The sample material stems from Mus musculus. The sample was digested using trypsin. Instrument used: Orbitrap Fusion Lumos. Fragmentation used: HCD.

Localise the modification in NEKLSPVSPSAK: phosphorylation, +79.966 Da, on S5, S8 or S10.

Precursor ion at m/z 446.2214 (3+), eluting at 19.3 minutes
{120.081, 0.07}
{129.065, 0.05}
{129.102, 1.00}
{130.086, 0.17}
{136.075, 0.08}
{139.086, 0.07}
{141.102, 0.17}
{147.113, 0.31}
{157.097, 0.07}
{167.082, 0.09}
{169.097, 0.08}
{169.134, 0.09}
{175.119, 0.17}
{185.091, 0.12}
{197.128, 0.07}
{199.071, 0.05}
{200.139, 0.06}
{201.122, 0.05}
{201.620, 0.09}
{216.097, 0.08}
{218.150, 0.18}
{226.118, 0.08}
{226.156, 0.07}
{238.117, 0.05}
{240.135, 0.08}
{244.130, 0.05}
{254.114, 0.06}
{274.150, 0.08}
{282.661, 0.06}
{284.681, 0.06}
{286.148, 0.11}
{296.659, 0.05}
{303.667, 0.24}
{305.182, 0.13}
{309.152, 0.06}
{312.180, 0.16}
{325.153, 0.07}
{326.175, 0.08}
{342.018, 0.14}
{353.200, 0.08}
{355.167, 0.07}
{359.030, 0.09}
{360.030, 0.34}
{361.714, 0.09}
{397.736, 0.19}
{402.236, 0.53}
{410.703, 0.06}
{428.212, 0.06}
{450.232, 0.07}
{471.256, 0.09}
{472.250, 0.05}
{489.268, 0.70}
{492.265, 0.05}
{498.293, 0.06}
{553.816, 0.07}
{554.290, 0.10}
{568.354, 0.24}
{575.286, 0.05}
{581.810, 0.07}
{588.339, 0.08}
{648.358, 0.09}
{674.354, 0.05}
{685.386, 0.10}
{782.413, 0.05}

The modification sits at S5, so the peptide is NEKLS[Phospho]PVSPSAK. There is a fit between y5 at 489.268, y6 at 588.339 and y7 at 685.386 and S5, and none between y5 at 489.268, y6 at 588.339 and y7 at 685.386 and S8. A modification at S5 accounts for y3 at 305.182, y4 at 402.236 and y5 at 489.268, whereas one at S10 does not.

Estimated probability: 0.99
Fragment matches: 147.113 y1; 218.150 y2; 305.182 y3; 402.236 y4; 201.620 y4^2; 489.268 y5; 588.339 y6; 685.386 y7; 129.102 y1-H2O; 130.086 y1-NH3; 200.139 y2-H2O; 201.122 y2-NH3; 471.256 y5-H2O; 498.293 y10-H3PO4^2; 355.167 b3-NH3; 554.290 b5-H3PO4; 326.175 b6-H3PO4^2; 216.097 a2